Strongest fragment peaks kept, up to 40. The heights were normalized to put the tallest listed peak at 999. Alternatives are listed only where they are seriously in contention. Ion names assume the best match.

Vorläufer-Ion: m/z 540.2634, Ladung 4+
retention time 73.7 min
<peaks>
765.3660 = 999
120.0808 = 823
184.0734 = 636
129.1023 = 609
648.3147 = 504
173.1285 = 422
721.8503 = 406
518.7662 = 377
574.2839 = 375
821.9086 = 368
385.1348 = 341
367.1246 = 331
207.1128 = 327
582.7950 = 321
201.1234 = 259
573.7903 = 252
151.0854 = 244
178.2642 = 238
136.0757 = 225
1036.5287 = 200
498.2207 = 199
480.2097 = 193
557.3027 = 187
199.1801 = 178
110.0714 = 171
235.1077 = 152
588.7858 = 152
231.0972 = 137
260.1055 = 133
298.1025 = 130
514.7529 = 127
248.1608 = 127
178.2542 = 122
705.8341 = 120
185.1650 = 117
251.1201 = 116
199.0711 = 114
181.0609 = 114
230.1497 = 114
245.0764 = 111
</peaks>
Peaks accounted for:
y2 +KT 248.1608
y5 +HAT 557.3027
y9 1036.5287
y9++ 518.7662
y10++ +Q 582.7950
y11++ +M 648.3147
y12++ +F 721.8503
y13++ +S 765.3660
y14++ +L 821.9086
b2 +ED 245.0764
y2-H2O 230.1497
y10-H2O++ 573.7903
y10-NH3++ 574.2839
b3-H2O 298.1025
b4-H2O 385.1348
b5-H2O 498.2207
int. SL-CO 173.1285
int. SL 201.1234
int. SF-CO 207.1128
int. SF 235.1077
int. MQ 260.1055
Imm-H 110.0714
Imm-F 120.0808
Imm-Y 136.0757
First choice: EDASLLSFMQGYMKHATKT (prob. 99%)
Modified residues: none | Molecular formula: C94H148N24O30S2 | Monoisotopic mass: 2157.0235 Da | Precursor error: +0.5 ppm | Matched intensity: 68% | Backbone bonds with an ion: 9 of 18 | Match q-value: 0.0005 | Source protein: Apolipoprotein C-III (APOC3, P02656) | Residues: 24-42 | Neutral mass: 2157.024 Da

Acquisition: Biological source: Homo sapiens. Conditions of this sample: material: brain tumor tissue; clinical group: medulloblastoma; extract: HLA class II immunoprecipitation (Tü39 and L243). Undigested sample; no protease applied. Instrument: Orbitrap Fusion Lumos, HCD.